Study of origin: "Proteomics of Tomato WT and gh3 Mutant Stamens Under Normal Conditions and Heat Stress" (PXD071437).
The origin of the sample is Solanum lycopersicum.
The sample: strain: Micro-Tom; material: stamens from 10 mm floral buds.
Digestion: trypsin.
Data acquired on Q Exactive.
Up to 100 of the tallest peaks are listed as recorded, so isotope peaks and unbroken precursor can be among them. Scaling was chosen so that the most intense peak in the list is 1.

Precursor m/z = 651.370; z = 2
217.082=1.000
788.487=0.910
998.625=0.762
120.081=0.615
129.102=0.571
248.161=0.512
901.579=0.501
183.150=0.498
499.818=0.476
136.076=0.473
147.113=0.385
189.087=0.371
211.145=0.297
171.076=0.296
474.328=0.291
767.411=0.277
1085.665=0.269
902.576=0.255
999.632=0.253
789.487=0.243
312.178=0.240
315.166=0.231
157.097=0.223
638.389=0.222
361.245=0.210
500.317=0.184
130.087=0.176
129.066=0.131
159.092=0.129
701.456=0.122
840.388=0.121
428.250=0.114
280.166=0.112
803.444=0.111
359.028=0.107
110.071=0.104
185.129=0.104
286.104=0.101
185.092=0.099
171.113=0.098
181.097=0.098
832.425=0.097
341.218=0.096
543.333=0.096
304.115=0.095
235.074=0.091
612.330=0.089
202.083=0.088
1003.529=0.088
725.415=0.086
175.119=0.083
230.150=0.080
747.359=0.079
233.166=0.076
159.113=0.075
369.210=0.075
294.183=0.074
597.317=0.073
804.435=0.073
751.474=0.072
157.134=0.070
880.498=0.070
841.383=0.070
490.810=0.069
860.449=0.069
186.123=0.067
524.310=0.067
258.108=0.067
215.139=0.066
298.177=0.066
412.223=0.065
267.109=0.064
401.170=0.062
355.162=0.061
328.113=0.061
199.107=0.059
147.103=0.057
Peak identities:
* 147.113 = y(1) +K
* 248.161 = y(2) +T
* 361.245 = y(3) +I
* 474.328 = y(4) +L
* 701.456 = y(6) +NL
* 788.487 = y(7) +S
* 901.579 = y(8) +L
* 998.625 = y(9) +P
* 499.818 = y(9)++
* 1085.665 = y(10) +S
* 543.333 = y(10)++
* 217.082 = b(2) +TD
* 304.115 = b(3) +S
* 401.170 = b(4) +P
* 129.102 = y(1)-H2O
* 130.087 = y(1)-NH3
* 230.150 = y(2)-H2O
* 490.810 = y(9)-H2O++
* 286.104 = b(3)-H2O
* 189.087 = a(2)
* 157.097 = internal SP-CO
* 183.150 = internal PL-CO
* 185.092 = internal SP
* 202.083 = internal SN
* 211.145 = internal PL
* 215.139 = internal IT
* 280.166 = internal SPL-H2O
* 298.177 = internal SPL
* 315.166 = internal LSN
* 341.218 = internal NLL
* 412.223 = internal PLSN
* 428.250 = internal LSNL
* 638.389 = internal PLSNLL
* 500.317 = y(9)++ 13C
* 789.487 = y(7) 13C
* 902.576 = y(8) 13C
* 999.632 = y(9) 13C
ID: TDSPLSNLLITK - near certain
Mods: none | Calculated mass: 1300.7238 Da | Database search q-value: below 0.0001 | Protein: Pyruvate dehydrogenase E1 component subunit alpha (LOC101256355, A0A3Q7J330) | Residues: 81-92 | Taxon: Solanum lycopersicum | Measured neutral mass: 1300.725 Da | Stretches of unproven order: T1-D2, N7-L8